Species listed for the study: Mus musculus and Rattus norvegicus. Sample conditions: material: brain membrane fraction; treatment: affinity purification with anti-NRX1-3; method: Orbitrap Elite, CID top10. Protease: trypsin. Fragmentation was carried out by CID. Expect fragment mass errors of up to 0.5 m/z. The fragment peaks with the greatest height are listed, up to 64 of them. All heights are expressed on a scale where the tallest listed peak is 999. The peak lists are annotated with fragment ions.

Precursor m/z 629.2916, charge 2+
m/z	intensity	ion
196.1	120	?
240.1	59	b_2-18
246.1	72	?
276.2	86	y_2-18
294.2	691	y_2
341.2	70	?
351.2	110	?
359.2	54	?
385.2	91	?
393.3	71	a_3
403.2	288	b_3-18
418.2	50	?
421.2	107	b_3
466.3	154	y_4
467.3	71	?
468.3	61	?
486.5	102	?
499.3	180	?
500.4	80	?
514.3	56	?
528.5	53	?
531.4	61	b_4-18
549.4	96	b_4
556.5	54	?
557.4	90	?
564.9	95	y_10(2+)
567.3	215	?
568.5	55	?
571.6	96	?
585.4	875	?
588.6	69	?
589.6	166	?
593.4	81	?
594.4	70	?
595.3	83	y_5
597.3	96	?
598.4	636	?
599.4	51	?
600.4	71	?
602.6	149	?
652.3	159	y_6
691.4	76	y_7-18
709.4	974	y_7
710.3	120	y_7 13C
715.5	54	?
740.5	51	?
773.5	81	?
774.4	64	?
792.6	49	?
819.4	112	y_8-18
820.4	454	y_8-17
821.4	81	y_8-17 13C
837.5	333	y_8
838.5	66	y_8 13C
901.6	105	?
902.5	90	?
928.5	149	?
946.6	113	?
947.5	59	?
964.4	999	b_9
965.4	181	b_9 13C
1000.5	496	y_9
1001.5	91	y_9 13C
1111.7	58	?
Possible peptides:
#1 [Formyl]-TKYQGGEGDFK: likely
#2 T[Formyl]KYQGGEGDFK: unlikely